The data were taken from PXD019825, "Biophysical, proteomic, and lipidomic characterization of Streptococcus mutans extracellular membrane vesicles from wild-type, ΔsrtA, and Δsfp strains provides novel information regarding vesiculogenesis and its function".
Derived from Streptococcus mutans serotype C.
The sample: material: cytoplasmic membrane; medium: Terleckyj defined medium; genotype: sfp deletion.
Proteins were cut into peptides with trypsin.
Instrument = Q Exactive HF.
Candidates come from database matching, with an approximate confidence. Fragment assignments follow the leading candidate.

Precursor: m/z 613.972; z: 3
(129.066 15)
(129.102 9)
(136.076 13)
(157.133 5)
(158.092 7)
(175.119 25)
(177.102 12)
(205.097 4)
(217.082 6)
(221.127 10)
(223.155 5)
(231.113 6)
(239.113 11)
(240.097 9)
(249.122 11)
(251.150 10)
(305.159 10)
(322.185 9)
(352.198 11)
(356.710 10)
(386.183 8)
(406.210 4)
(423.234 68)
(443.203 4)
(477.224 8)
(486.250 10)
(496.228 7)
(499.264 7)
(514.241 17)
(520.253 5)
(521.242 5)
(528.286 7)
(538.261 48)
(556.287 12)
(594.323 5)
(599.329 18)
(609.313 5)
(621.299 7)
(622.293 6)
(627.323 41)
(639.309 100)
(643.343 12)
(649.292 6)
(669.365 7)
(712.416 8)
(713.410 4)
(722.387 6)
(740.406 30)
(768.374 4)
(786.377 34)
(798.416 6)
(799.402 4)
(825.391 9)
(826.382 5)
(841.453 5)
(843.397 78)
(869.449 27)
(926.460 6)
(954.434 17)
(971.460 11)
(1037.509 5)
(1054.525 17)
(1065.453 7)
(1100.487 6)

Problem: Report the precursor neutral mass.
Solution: The value is 1838.894 Da, the product of (m/z − 1.00728) and 3.

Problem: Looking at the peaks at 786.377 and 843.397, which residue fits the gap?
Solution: For a gap of 57.020, the match is glycine (G), with residue mass 57.021.

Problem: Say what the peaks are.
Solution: 175.119 -> y1 +R; 322.185 -> y2 +F; 423.234 -> y3 +T; 538.261 -> y4 +D; 639.309 -> y5 +T; 786.377 -> y6 +F; 843.397 -> y7 +G; 971.460 -> y8 +Q; 1100.487 -> y9 +E; 129.066 -> b2 +AG; 514.241 -> b5 +FTH; 627.323 -> b6 +L; 740.406 -> b7 +L; 869.449 -> b8 +E; 1054.525 -> b10 +QG; 158.092 -> y1-NH3; 305.159 -> y2-NH3; 406.210 -> y3-NH3; 520.253 -> y4-H2O; 621.299 -> y5-H2O; 768.374 -> y6-H2O; 825.391 -> y7-H2O; 954.434 -> y8-NH3; 477.224 -> y8-H2O 2+; 496.228 -> b5-H2O; 609.313 -> b6-H2O; 1037.509 -> b10-NH3; 599.329 -> a6; 712.416 -> a7; 841.453 -> a8; 177.102 -> GF-CO internal; 205.097 -> GF internal; 217.082 -> TD internal; 221.127 -> FT-CO internal; 223.155 -> HL-CO internal; 231.113 -> FT-H2O internal; 239.113 -> TH internal; 249.122 -> FT internal; 251.150 -> HL internal; 352.198 -> THL internal; 386.183 -> FTH internal; 443.203 -> GFTH internal; 499.264 -> FTHL internal

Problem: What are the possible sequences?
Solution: AGFTHLLEQGFTDTFR
Conf.: very strong

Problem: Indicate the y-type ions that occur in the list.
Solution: y1, y2, y3, y4, y5, y6, y7, y8 and y9.

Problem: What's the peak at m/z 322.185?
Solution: The ion y2 accounts for m/z 322.185: the last 2 residues (FR), charge 1+.